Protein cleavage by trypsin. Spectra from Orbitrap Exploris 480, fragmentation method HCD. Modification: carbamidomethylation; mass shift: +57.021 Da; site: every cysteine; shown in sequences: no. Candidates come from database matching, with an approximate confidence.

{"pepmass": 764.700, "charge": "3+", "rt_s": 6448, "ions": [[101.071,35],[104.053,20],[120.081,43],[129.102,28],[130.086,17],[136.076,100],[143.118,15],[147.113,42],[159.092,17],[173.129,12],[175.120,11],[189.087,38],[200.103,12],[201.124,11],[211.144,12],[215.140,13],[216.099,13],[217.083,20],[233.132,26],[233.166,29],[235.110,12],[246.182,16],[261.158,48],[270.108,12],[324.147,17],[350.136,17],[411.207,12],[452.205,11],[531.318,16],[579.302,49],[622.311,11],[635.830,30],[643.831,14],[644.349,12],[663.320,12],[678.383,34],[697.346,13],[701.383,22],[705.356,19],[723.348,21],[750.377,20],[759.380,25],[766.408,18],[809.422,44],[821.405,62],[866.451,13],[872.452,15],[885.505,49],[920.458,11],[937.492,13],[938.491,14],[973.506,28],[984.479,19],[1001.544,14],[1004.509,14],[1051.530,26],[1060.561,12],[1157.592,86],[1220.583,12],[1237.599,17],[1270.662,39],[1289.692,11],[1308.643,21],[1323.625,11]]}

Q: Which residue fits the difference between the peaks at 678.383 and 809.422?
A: The gap amounts to 131.039; the matching residue is methionine (M) at residue mass 131.040.

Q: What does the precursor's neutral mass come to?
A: Neutral mass = 3 × (m/z − 1.00728) = 2291.078 Da.

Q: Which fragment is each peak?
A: 101.071 (Q immonium), 104.053 (M immonium), 120.081 (F immonium), 129.102 (y1-H2O), 130.086 (y1-NH3), 136.076 (Y immonium), 147.113 (y1), 159.092 (W immonium), 246.182 (y2), 324.147 (b2), 350.136 (YAD internal), 411.207 (b7++), 452.205 (b3), 531.318 (y5), 622.311 (b5), 678.383 (y6), 750.377 (b6), 809.422 (y7), 821.405 (b7), 920.458 (y8-NH3), 937.492 (y8), 938.491 (y8 isotope), 984.479 (b8), 1051.530 (y9), 1220.583 (y11-NH3), 1237.599 (y11), 1308.643 (y12)

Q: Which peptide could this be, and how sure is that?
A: WHQVAQAYADANQMFGDIVK
Estimated probability: 0.99

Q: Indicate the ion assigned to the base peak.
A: m/z 136.076 is due to Y immonium, that is, the immonium ion of tyrosine.